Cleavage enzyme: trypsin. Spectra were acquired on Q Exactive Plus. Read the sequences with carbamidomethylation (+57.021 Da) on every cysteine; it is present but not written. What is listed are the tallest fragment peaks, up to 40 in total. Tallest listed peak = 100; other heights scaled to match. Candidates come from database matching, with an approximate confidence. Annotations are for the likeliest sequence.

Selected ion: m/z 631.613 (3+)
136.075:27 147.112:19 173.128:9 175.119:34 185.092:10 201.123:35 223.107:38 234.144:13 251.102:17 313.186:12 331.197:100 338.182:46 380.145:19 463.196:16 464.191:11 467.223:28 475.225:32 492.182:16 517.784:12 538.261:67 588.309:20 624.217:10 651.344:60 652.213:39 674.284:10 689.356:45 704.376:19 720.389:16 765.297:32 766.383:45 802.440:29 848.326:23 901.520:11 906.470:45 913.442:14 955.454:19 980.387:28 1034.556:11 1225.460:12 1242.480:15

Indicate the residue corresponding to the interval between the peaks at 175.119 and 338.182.
Measured gap 163.063 versus residue mass 163.063: a match to tyrosine (Y).

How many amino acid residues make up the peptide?
Residues: 15.

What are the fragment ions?
175.119 y1 +R | 338.182 y2 +Y | 467.223 y3 +E | 538.261 y4 +A | 651.344 y5 +L | 913.442 y7 +FD | 492.182 b4 | 652.213 b5 +C | 765.297 b6 +L | 980.387 b8 +TN | 1242.480 b10 +FD | 848.326 b7-H2O | 1225.460 b10-NH3 | 464.191 a4 | 624.217 a5 | 136.075 imm Y

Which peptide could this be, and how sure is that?
(pyro)-QNEHCLTNFDLAEYR
Confidence: high

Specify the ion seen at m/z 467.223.
The peak at m/z 467.223 is the ion y3, which here means the last 3 residues (EYR), charge 1+.

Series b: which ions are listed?
b4, b5, b6, b8 and b10.

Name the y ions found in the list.
y1, y2, y3, y4, y5 and y7.

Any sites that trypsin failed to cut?
No site was missed.